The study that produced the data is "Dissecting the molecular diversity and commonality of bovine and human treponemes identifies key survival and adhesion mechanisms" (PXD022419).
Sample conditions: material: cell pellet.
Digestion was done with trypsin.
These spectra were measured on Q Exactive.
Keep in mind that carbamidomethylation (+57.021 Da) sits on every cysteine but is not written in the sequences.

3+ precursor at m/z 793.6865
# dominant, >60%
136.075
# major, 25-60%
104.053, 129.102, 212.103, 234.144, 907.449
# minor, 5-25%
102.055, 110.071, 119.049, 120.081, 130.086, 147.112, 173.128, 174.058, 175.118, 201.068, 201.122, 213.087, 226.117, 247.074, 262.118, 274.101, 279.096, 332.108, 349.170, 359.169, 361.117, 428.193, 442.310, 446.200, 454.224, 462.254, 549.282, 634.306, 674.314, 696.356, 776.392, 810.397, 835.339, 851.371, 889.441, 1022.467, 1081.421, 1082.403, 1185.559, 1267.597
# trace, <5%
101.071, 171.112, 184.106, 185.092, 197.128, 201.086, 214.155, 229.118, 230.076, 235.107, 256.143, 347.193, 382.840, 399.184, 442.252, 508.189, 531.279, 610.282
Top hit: MDNFNKTDDLYDPNFSIDSK (0.99)
Molecular formula: C103H151N25O38S
Calculated mass: 2378.0373 Da
Bond coverage: 14 of 19
Source protein: Uncharacterized protein (HMPREF9195_01592, A0AA87TG80)
Order not shown by the fragments: M1-D2, N5-T7, L10-Y11
Ions assigned:
mz,ion
136.08,imm. Y
129.10,y1-H2O
907.45,y8
234.14,y2
104.05,imm. M
212.10,int(PN)
147.11,y1
549.28,y5
120.08,imm. F
247.07,b2
1081.42,b9
130.09,y1-NH3
349.17,y3
696.36,y6
262.12,int(NF)
810.40,y7
361.12,b3
674.31,int(PNFSID)
332.11,int(TDD)
446.20,int(PNFS)
173.13,int(SI-CO)
213.09,int(DP)
462.25,y4
454.22,y8 2+
851.37,b7
359.17,int(PNF)
279.10,int(YD)
1022.47,y9
201.12,int(SI)
889.44,y8-H2O
229.12,int(DL)
531.28,y5-H2O
235.11,int(FS)
230.08,int(DN)
185.09,int(DP-CO)
184.11,int(PN-CO)
508.19,b4